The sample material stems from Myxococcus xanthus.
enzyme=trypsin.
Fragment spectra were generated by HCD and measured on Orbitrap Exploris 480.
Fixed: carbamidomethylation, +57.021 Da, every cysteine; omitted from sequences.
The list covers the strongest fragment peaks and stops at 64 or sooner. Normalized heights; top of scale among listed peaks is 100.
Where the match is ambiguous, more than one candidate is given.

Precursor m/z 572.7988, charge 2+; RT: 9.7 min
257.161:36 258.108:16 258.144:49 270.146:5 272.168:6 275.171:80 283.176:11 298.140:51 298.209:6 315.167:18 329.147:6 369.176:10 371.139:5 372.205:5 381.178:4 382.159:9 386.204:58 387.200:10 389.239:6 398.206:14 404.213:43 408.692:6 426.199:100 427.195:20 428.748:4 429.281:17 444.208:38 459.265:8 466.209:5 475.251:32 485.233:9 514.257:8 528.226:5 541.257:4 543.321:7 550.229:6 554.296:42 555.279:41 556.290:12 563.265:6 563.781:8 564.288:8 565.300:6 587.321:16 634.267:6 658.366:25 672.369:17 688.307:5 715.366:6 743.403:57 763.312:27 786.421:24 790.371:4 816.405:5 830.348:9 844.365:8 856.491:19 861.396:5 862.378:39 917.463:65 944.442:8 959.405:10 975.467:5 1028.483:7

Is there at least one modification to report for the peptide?
No reportable modification.

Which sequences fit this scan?
VQMQAQGQVR (confidence 0.99)

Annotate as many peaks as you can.
257.161 = y2-NH3, 459.265 = y4, 564.288 = parent-NH3²⁺, 587.321 = y5, 658.366 = y6, 786.421 = y7, 917.463 = y8, 1028.483 = y9-NH3
Further peaks fit a co-eluting peptide: SSDKTDEVIAENPGKK (3+, m/z 573.29): 429.281 = y4, 543.321 = y5, 634.267 = b6, 672.369 = y6, 743.403 = y7, 763.312 = b7, 856.491 = y8, 862.378 = b8, 975.467 = b9